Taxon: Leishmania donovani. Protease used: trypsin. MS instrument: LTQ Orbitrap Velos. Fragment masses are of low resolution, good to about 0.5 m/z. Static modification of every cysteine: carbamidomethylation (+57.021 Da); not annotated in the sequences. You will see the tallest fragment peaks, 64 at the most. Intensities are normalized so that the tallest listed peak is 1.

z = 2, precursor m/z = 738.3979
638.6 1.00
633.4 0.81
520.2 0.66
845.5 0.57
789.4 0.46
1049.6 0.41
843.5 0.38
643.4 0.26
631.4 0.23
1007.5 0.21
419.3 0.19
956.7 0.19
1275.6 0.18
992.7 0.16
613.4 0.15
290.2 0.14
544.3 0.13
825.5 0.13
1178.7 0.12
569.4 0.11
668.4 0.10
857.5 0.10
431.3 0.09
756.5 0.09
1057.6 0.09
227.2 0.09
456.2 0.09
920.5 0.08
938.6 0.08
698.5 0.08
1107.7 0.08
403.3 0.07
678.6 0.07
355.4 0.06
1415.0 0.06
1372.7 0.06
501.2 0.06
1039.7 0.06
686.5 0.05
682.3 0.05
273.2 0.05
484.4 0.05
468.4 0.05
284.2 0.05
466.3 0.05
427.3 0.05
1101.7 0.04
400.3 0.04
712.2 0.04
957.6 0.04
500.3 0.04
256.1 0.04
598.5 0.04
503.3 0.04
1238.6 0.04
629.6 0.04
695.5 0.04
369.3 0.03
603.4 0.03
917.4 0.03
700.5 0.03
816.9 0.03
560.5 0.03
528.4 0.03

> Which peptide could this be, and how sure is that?
1. LSPEGFLVLTEDR: near certain

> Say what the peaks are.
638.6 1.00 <y11^2>
633.4 0.81 <y5>
520.2 0.66 <y4>
845.5 0.57 <y7>
789.4 0.46 <n/a>
1049.6 0.41 <y9>
843.5 0.38 <b8>
643.4 0.26 <n/a>
631.4 0.23 <b6>
1007.5 0.21 <n/a>
419.3 0.19 <y3>
956.7 0.19 <b9>
1275.6 0.18 <y11>
992.7 0.16 <y8>
613.4 0.15 <b6-H2O>
290.2 0.14 <y2>
544.3 0.13 <n/a>
825.5 0.13 <b8-H2O>
1178.7 0.12 <y10>
569.4 0.11 <n/a>
668.4 0.10 <n/a>
857.5 0.10 <n/a>
431.3 0.09 <n/a>
756.5 0.09 <n/a>
1057.6 0.09 <b10>
227.2 0.09 <n/a>
456.2 0.09 <a5>
920.5 0.08 <n/a>
938.6 0.08 <b9-H2O>
698.5 0.08 <n/a>
1107.7 0.08 <n/a>
403.3 0.07 <n/a>
678.6 0.07 <n/a>
355.4 0.06 <n/a>
1415.0 0.06 <n/a>
1372.7 0.06 <n/a>
501.2 0.06 <n/a>
1039.7 0.06 <b10-H2O>
686.5 0.05 <n/a>
682.3 0.05 <n/a>
273.2 0.05 <y2-NH3>
484.4 0.05 <b5>
468.4 0.05 <n/a>
284.2 0.05 <n/a>
466.3 0.05 <b5-H2O>
427.3 0.05 <b4>
1101.7 0.04 <n/a>
400.3 0.04 <n/a>
712.2 0.04 <n/a>
957.6 0.04 <b9 13C>
500.3 0.04 <n/a>
256.1 0.04 <n/a>
598.5 0.04 <n/a>
503.3 0.04 <y4-NH3>
1238.6 0.04 <n/a>
629.6 0.04 <n/a>
695.5 0.04 <n/a>
369.3 0.03 <n/a>
603.4 0.03 <a6>
917.4 0.03 <n/a>
700.5 0.03 <n/a>
816.9 0.03 <n/a>
560.5 0.03 <n/a>
528.4 0.03 <n/a>

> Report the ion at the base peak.
m/z 638.6 is labelled y11^2, which refers to the last 11 residues (PEGFLVLTEDR), charge 2+.